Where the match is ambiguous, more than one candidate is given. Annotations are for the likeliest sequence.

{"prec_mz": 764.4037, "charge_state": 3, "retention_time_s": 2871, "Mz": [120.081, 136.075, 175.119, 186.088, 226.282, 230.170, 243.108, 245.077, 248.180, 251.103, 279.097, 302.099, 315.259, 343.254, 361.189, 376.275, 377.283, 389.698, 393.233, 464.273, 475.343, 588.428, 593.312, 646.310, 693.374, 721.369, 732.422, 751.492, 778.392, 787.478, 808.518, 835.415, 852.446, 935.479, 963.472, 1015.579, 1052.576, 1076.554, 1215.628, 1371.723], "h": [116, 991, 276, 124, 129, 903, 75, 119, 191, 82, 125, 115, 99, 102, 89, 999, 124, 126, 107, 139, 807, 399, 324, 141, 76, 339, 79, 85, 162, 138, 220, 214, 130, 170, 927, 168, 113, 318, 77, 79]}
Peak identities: [(376.275, "y1"), (475.343, "y2"), (588.428, "y3"), (751.492, "y4"), (808.518, "y5"), (1052.576, "y7"), (393.233, "b1"), (464.273, "b2"), (593.312, "b3"), (721.369, "b4"), (778.392, "b5"), (835.415, "b6"), (963.472, "b7"), (1076.554, "b8"), (693.374, "a4"), (935.479, "a7"), (186.088, "QG internal"), (243.108, "QGG internal"), (245.077, "DE internal"), (251.103, "YD-CO internal"), (279.097, "YD internal"), (302.099, "DEG internal"), (136.075, "immonium Y"), (230.170, "tag ion")]
Assignment: [TMT6plex]-YAEQGGQIYDEGYLVK[TMT6plex] (very high, 99%)
PTMs: a TMT 6/10/11-plex tag on the N-terminus and a TMT 6/10/11-plex tag on K16; Formula: C99[13C]8H161N21[15N]2O32; Calculated monoisotopic mass: 2290.1887 Da; Error: +0.2 ppm; Intensity explained: 79%; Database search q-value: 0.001; Protein: Alanine--tRNA ligase, cytoplasmic (AARS1, P49588); Taxon: Homo sapiens; Measured neutral mass: 2290.189 Da; Cleavage: one end was not made by the enzyme; Order taken from the database: D10-E11

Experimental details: organism=Homo sapiens. Conditions of this sample: strain: SaOS-2; material: osteosarcoma cells; tmt mix: MST4 overexpression and empty vector control, three replicates each. Proteins were cut into peptides with trypsin. The instrument was Orbitrap Fusion, and the fragmentation method was HCD.